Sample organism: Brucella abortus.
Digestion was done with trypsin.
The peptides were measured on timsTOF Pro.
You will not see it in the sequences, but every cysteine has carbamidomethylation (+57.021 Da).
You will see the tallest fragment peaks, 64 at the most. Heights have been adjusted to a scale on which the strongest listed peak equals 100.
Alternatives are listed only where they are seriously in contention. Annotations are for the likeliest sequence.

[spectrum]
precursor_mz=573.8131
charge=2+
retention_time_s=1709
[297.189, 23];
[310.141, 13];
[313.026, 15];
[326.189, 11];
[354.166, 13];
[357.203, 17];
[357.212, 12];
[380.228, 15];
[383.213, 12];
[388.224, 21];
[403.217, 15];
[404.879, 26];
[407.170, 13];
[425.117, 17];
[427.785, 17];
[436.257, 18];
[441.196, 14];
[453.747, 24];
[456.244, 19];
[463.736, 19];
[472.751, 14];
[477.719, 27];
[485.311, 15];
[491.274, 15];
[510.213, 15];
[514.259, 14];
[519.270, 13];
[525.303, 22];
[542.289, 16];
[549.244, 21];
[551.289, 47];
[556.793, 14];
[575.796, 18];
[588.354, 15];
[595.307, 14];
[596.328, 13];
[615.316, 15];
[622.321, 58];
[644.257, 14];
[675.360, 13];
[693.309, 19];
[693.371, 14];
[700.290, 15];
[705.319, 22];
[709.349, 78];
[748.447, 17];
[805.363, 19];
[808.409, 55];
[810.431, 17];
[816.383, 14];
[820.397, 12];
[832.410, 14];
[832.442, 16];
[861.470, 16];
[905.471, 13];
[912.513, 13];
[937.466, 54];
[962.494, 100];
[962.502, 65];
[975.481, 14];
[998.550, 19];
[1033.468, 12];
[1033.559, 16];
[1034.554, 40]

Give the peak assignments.
551.29: y4
622.32: y5
709.35: y6
808.41: y7
905.47: y8
962.49: y9
525.30: b6
472.75: y9-H2O++

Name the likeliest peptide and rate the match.
IAGPVSAFEQK
Reliability: high

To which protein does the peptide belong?
Bifunctional protein GlmU (glmU, Q577Y2), residues 69 to 79.

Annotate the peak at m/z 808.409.
m/z 808.409 is labelled y7, which refers to the last 7 residues (VSAFEQK), charge 1+.

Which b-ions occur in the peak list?
b6.